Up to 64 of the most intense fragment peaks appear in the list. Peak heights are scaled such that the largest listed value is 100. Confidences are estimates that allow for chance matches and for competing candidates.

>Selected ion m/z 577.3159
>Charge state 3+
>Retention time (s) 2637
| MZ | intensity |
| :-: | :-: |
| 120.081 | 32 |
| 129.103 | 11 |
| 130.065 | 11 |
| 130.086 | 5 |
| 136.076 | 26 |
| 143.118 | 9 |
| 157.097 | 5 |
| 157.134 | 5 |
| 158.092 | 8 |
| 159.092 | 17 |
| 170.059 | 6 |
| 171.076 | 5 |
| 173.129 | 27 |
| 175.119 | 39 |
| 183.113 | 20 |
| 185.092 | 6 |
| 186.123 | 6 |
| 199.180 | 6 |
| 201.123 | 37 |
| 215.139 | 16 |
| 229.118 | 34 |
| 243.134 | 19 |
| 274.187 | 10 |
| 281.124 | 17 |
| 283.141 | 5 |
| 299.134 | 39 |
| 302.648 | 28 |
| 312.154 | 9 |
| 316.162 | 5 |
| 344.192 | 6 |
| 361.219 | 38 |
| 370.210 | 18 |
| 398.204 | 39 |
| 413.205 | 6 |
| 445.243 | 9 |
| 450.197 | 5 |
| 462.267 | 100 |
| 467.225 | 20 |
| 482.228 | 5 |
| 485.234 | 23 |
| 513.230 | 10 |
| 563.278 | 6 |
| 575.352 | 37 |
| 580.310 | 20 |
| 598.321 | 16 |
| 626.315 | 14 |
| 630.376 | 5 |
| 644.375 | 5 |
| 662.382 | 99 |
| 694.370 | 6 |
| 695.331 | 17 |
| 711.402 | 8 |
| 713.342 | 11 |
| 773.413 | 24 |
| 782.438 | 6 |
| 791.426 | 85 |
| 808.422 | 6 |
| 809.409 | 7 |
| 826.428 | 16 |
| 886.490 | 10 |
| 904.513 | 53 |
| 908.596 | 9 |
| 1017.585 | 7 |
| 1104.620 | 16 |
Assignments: 157.10 = internal-PS-28, 158.09 = y1-17, 175.12 = y1, 185.09 = internal-PS, 201.12 = a2, 215.14 = internal-LT, 229.12 = b2, 243.13 = internal-LE, 274.19 = y2, 281.12 = internal-PSN-18, 299.13 = internal-PSN, 344.19 = y3-17, 361.22 = y3, 398.20 = internal-PSNV, 413.21 = b4, 445.24 = y4-17, 462.27 = y4, 485.23 = internal-PSNVS, 575.35 = y5, 598.32 = a6, 626.32 = b6, 644.38 = y6-18, 662.38 = y6, 694.37 = y13-17^2, 695.33 = b7-18, 713.34 = b7, 773.41 = y7-18, 791.43 = y7, 808.42 = b8-18, 809.41 = b8-17, 826.43 = b8, 886.49 = y8-18, 904.51 = y8, 1017.59 = y9, 1104.62 = y10
Interpretation: LDPSNVSILESLTSVR (prob. 99%)
Calculated mass: 1728.9258 Da
Intensity explained: 72%
Bond coverage: 12 of 15
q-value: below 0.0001
From protein: Stress-induced-phosphoprotein 1 (EmuJ_000264900, A0A087W2F4)
Protein positions: 143-158
Protein's organism: Echinococcus multilocularis
Order not fixed by the main ion series: L1-D2, P3-S4, N5-V6

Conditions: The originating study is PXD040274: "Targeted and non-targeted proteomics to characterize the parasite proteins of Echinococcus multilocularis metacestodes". The sample was obtained from Echinococcus multilocularis. Vesicle tissue lysed in 8 M urea, reduced, alkylated, short SDS-PAGE, lane cut into five slices, in-gel trypsin digestion; nanoLC C18 40-min gradient on Q Exactive, data-dependent top-10 label-free acquisition. The proteins were cleaved with trypsin. Fragmentation: HCD.